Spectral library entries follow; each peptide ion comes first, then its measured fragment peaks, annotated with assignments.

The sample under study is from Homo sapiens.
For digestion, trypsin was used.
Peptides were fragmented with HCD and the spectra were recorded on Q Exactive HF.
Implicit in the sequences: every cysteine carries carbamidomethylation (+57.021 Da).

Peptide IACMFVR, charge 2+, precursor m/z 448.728
101.07 Th / 9
104.05 Th / 17 imm(M)
110.07 Th / 48
115.09 Th / 11
120.08 Th / 39 imm(F)
129.10 Th / 59
130.09 Th / 27
133.04 Th / 14 imm(C(cam))
136.08 Th / 39
141.07 Th / 38
143.12 Th / 14
147.11 Th / 52
157.13 Th / 65 a2
158.09 Th / 10 y1-NH3
159.08 Th / 22
171.11 Th / 11
171.15 Th / 11
173.13 Th / 24
175.12 Th / 61 y1
183.11 Th / 14
185.13 Th / 21 b2
185.17 Th / 11
187.07 Th / 15
201.12 Th / 32
217.14 Th / 12
218.15 Th / 21
225.10 Th / 9
226.12 Th / 10
233.13 Th / 11
239.64 Th / 10
246.16 Th / 9
247.11 Th / 9
260.20 Th / 12
291.67 Th / 61
301.13 Th / 15
350.22 Th / 12
361.03 Th / 17
362.03 Th / 23
375.24 Th / 12
381.21 Th / 12
419.24 Th / 11
421.26 Th / 14 y3
437.25 Th / 14
439.70 Th / 13
478.27 Th / 24
482.24 Th / 24
485.28 Th / 41
486.28 Th / 15
503.29 Th / 11
532.32 Th / 16
552.30 Th / 23 y4
565.30 Th / 15
578.83 Th / 10
582.34 Th / 100
604.31 Th / 12
695.42 Th / 16
712.33 Th / 58 y5
740.34 Th / 25
781.44 Th / 10
782.44 Th / 32
783.35 Th / 46
798.39 Th / 9
860.44 Th / 13
913.41 Th / 10
Conf.: secure, 99%